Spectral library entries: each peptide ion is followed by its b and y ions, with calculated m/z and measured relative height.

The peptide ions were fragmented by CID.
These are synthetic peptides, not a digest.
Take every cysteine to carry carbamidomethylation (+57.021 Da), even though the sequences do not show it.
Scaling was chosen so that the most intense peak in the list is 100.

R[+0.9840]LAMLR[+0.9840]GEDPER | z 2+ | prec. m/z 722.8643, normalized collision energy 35
702.305 : 100% [y6], 401.214 : 49% [y3], 859.390 : 42% [y7], 516.241 : 29% [y4], 972.474 : 25% [y8], 1174.552 : 21% [y10], 1044.514 : 19% [b9], 1103.515 : 18% [y9],
587.780 : 10% [y10^2], 644.322 : 10% [y11^2], 645.284 : 9% [y5], 342.214 : 8% [b3], 929.487 : 8% [b8], 271.176 : 7% [b2], 743.423 : 6% [b6], 473.254 : 5% [b4],
552.261 : 5% [y9^2], 586.338 : 5% [b5], 1270.610 : 4% [b11], 635.808 : 2% [b11^2], 486.741 : 1% [y8^2], 1287.636 : 1% [y11]

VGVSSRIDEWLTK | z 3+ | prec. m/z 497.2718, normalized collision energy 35
695.870 : 100% [y12^2], 617.825 : 48% [y10^2], 667.359 : 46% [y11^2], 574.309 : 10% [y9^2], 157.097 : 4% [b2], 256.166 : 3% [b3], 676.366 : 2% [y5], 343.198 : 1% [b4],
407.725 : 1% [b8^2], 452.742 : 1% [y7^2], 547.324 : 1% [y4], 565.285 : 1% [b10^2], 791.393 : 1% [y6]

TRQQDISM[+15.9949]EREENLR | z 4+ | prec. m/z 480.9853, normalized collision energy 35
590.275 : 100% [y9^2], 646.817 : 20% [y10^2], 371.696 : 16% [b6^2], 315.154 : 12% [b5^2], 629.300 : 12% [b5], 704.330 : 11% [y11^2], 546.759 : 10% [y8^2], 393.852 : 7% [y9^3],
258.156 : 5% [b2], 431.547 : 5% [y10^3], 473.241 : 5% [y7^2], 555.262 : 4% [y13^3], 386.215 : 2% [b3], 415.212 : 2% [b7^2], 469.889 : 2% [y11^3], 514.273 : 2% [b4],
742.384 : 2% [b6], 201.627 : 1% [y3^2], 315.830 : 1% [y7^3], 507.232 : 1% [b12^3]

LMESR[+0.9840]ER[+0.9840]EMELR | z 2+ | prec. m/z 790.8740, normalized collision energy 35
677.329 : 100% [y5], 747.334 : 100% [b6], 963.456 : 77% [y7], 417.246 : 74% [y3], 548.286 : 70% [y4], 834.414 : 60% [y6], 288.203 : 54% [y2], 1207.574 : 53% [y9],
1293.545 : 35% [b10], 904.419 : 29% [b7], 668.812 : 25% [y10^2], 1033.462 : 25% [b8], 1164.502 : 25% [b9], 374.174 : 21% [b3], 618.292 : 21% [b5], 1406.629 : 19% [b11],
1120.542 : 18% [y8], 1336.616 : 17% [y10], 734.332 : 15% [y11^2], 647.276 : 12% [b10^2], 245.132 : 11% [b2], 582.755 : 11% [b9^2], 461.206 : 7% [b4], 604.290 : 7% [y9^2],
703.818 : 6% [b11^2], 560.774 : 2% [y8^2]

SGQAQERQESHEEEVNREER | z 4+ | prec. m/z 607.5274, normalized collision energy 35
718.997 : 100% [y17^3], 761.683 : 28% [y18^3], 472.215 : 20% [b5], 652.632 : 18% [y15^3], 751.664 : 18% [b19^3], 695.318 : 16% [y16^3], 707.321 : 16% [y11^2], 780.690 : 16% [y19^3],
595.276 : 15% [y9^2], 401.712 : 9% [y6^2], 663.805 : 9% [y10^2], 708.649 : 9% [b18^3], 443.212 : 7% [b8^2], 530.755 : 7% [y8^2], 813.343 : 6% [b14^2], 466.233 : 5% [y7^2],
304.162 : 4% [y2], 684.300 : 4% [b12^2], 748.822 : 4% [b13^2], 771.843 : 4% [y12^2], 1014.460 : 4% [b9], 273.119 : 3% [b3], 835.872 : 3% [y13^2], 175.119 : 2% [y1],
507.734 : 2% [b9^2], 551.250 : 2% [b10^2], 601.258 : 2% [b6], 703.348 : 2% [y5], 757.359 : 2% [b7], 344.156 : 1% [b4], 542.564 : 1% [b14^3], 589.305 : 1% [y4],
619.779 : 1% [b11^2], 665.635 : 1% [b17^3], 997.949 : 1% [b17^2], 1101.492 : 1% [b10]

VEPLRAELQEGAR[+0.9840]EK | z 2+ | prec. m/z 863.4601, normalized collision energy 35
749.405 : 100% [y13^2], 1165.621 : 55% [b10], 795.436 : 33% [b7], 1293.680 : 33% [b12], 276.155 : 28% [y2], 1036.579 : 27% [b9], 908.520 : 20% [b8], 561.299 : 16% [y5],
647.344 : 15% [b12^2], 518.793 : 11% [b9^2], 790.407 : 11% [b14^2], 1222.643 : 11% [b11], 595.356 : 10% [b5], 931.484 : 10% [y8], 1579.807 : 9% [b14], 1450.765 : 8% [b13],
690.342 : 7% [y6], 611.825 : 6% [b11^2], 818.400 : 6% [y7], 1131.564 : 6% [y10], 433.241 : 4% [y3], 666.393 : 4% [b6], 813.926 : 4% [y14^2], 398.222 : 2% [b7^2],
504.278 : 2% [y4], 583.314 : 2% [b10^2], 644.336 : 2% [y11^2], 725.886 : 2% [b13^2], 1060.527 : 2% [y9], 1497.802 : 2% [y13]

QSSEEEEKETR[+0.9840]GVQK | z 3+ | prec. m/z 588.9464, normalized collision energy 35
431.261 : 100% [y4], 775.371 : 93% [y13^2], 667.333 : 91% [y11^2], 538.291 : 51% [y9^2], 538.723 : 48% [b9^2], 602.812 : 39% [y10^2], 473.769 : 33% [y8^2], 818.437 : 33% [y7],
689.394 : 30% [y6], 432.173 : 28% [b4], 731.855 : 24% [y12^2], 819.300 : 24% [b7], 809.863 : 17% [b14^2], 690.258 : 15% [b6], 561.215 : 14% [b5], 275.171 : 9% [y2],
374.240 : 6% [y3], 216.098 : 5% [b2], 409.722 : 5% [y7^2], 294.677 : 4% [y5^2], 696.300 : 3% [b12^2], 745.834 : 3% [b13^2], 947.395 : 2% [b8], 187.624 : 1% [y3^2]

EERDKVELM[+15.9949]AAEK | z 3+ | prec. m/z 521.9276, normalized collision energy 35
678.349 : 100% [y6], 807.392 : 69% [y7], 379.196 : 59% [b6^2], 658.315 : 57% [b5], 709.335 : 54% [b12^2], 565.265 : 48% [y5], 418.230 : 33% [y4], 644.814 : 26% [b11^2],
717.867 : 26% [y12^2], 453.734 : 24% [y8^2], 530.221 : 20% [b4], 443.717 : 17% [b7^2], 653.345 : 17% [y11^2], 347.193 : 15% [y3], 757.384 : 15% [b6], 609.295 : 13% [b10^2],
339.678 : 9% [y6^2], 573.777 : 9% [b9^2], 886.427 : 9% [b7], 906.460 : 9% [y8], 276.155 : 7% [y2], 415.194 : 7% [b3], 259.092 : 6% [b2], 999.511 : 6% [b8],
404.199 : 4% [y7^2], 575.295 : 4% [y10^2], 329.661 : 2% [b5^2]